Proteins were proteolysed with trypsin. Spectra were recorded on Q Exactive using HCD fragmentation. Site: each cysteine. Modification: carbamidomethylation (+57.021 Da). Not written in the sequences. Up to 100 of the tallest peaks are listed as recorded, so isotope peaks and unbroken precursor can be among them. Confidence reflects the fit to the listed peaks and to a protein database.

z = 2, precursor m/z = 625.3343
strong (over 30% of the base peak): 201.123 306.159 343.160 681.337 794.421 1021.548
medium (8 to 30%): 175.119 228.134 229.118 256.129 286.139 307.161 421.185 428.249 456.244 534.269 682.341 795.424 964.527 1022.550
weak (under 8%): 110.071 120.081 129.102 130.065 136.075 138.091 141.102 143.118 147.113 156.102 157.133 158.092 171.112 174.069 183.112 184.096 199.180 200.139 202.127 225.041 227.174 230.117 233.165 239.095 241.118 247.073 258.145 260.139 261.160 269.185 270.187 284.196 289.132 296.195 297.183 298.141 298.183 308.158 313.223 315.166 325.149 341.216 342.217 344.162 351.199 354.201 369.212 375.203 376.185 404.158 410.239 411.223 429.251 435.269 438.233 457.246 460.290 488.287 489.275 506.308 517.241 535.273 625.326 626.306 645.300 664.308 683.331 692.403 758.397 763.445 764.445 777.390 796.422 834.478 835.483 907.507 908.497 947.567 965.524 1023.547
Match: DLGGLIFIDMR (99%)
Modifications: none
Elemental formula: C56H92N14O16S
Calculated mass: 1248.6536 Da
Precursor error: +0.3 ppm
Matched intensity: 82%
Bond coverage: 9 of 10
Peak annotations: 175.119 [y1] | 306.159 [y2] | 421.185 [y3] | 534.269 [y4] | 681.337 [y5] | 794.421 [y6] | 907.507 [y7] | 964.527 [y8] | 1021.548 [y9] | 229.118 [b2] | 286.139 [b3] | 343.160 [b4] | 456.244 [b5] | 158.092 [y1-NH3] | 289.132 [y2-NH3] | 404.158 [y3-NH3] | 517.241 [y4-NH3] | 664.308 [y5-NH3] | 777.390 [y6-NH3] | 325.149 [b4-H2O] | 438.233 [b5-H2O] | 201.123 [a2] | 258.145 [a3] | 315.166 [a4] | 428.249 [a5] | 143.118 [internal-LG-CO] | 171.112 [internal-LG] | 199.180 [internal-LI-CO] | 227.174 [internal-LI] | 228.134 [internal-LGG] | 233.165 [internal-IF-CO] | 247.073 [internal-DM] | 261.160 [internal-IF] | 284.196 [internal-GLI] | 341.216 [internal-LGGL] | 376.185 [internal-FID] | 120.081 [imm F] | 202.127 [a2 iso1] | 307.161 [y2 iso1] | 342.217 [internal-LGGL iso1] | 344.162 [b4 iso1] | 429.251 [a5 iso1] | 457.246 [b5 iso1] | 535.273 [y4 iso1] | 682.341 [y5 iso1] | 795.424 [y6 iso1] | 796.422 [y6 iso2] | 965.524 [y8 iso1] | 1022.550 [y9 iso1] | 1023.547 [y9 iso2]